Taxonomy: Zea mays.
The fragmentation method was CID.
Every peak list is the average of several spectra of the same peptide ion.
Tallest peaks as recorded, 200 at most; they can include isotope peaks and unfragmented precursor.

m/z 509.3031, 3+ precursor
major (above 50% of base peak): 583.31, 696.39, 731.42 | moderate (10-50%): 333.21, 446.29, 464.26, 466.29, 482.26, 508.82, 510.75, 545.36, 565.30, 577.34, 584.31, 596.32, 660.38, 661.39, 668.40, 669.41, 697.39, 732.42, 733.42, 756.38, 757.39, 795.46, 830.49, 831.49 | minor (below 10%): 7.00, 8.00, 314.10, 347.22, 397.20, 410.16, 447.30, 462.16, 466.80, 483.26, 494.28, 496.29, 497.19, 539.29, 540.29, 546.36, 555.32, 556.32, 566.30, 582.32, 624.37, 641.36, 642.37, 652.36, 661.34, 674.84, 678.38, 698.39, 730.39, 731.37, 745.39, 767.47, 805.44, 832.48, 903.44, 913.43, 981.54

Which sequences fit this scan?
LRPDTIVADVLSVK
Reliability: 0.99
Could also be: none

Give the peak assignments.
| m/z | ion |
|---|---|
| 333.21 | y3 |
| 446.29 | y4 |
| 447.30 | y4 13C |
| 482.26 | b4 |
| 483.26 | b4 13C |
| 545.36 | y5 |
| 546.36 | y5 13C |
| 555.32 | a5 |
| 556.32 | a5 13C |
| 565.30 | b5-H2O |
| 566.30 | b5-H2O 13C |
| 583.31 | b5 |
| 584.31 | b5 13C |
| 660.38 | y6 |
| 661.39 | y6 13C |
| 668.40 | a6 |
| 669.41 | a6 13C |
| 678.38 | b6-H2O |
| 696.39 | b6 |
| 697.39 | b6 13C |
| 698.39 | b6 13C2 |
| 731.42 | y7 |
| 732.42 | y7 13C |
| 733.42 | y7 13C2 |
| 767.47 | a7 |
| 795.46 | b7 |
| 830.49 | y8 |
| 831.49 | y8 13C |
| 832.48 | y8 13C2 |